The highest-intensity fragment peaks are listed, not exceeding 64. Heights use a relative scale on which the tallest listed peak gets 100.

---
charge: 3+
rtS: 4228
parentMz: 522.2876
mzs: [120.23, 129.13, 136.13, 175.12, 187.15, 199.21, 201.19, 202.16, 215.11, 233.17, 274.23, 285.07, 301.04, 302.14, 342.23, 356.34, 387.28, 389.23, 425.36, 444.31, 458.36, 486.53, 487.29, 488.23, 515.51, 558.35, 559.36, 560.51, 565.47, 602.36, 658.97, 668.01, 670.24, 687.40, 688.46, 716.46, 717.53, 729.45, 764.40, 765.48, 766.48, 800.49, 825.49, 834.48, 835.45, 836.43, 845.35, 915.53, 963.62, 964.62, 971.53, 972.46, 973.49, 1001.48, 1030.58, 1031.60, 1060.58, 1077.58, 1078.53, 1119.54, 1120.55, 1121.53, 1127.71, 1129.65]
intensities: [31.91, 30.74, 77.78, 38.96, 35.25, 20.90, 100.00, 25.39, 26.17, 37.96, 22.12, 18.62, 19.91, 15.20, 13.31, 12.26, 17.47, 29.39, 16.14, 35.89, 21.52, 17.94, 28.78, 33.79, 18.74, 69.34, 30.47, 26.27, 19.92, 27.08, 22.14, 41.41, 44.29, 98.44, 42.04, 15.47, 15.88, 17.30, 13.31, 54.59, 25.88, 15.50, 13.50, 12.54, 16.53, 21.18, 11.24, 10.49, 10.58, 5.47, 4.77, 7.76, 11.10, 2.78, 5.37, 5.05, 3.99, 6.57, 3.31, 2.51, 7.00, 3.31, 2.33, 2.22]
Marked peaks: 175.12: y(1) | 274.23: y(2) | 387.28: y(3) | 444.31: y(4) | 558.35: y(5) | 687.40: y(6) | 800.49: y(7) | 963.62: y(8) | 1077.58: y(9) | 389.23: b(3) | 488.23: b(4) | 602.36: b(5) | 765.48: b(6) | 1060.58: y(9)-NH3 | 233.17: a(2) | 120.23: immonium F | 136.13: immonium Y | 559.36: y(5) M+1 | 688.46: y(6) M+1 | 766.48: b(6) M+1 | 964.62: y(8) M+1 | 1078.53: y(9) M+1
Sequence: FIQVNYLENGIVR [99%]
Mods: none | Elemental formula: C72H113N19O20 | Calculated monoisotopic mass: 1563.8409 Da | Mass error: +0.0 ppm | Intensity explained: 48% | Bond coverage: 10 of 12 | Source protein: Unconventional myosin-IXb (Myo9b, Q9QY06) | Location: 299-311 | Protein's organism: Mus musculus | Precursor neutral mass: 1563.841 Da

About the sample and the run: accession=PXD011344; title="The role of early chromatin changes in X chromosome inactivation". Organism: Mus musculus. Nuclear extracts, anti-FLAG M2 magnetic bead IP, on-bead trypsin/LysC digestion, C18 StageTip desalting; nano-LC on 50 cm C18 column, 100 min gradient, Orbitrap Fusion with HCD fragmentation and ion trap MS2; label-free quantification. Recorded for this sample: strain: TX1072 female embryonic stem cell line or derived clone; material: embryonic stem cell nuclear extract; extract: anti-FLAG immunoprecipitation, on-bead digest. The protease here was trypsin. The instrument was Orbitrap Fusion, and the fragmentation method was HCD. Fragments were measured at unit resolution, so match them within 0.5 m/z.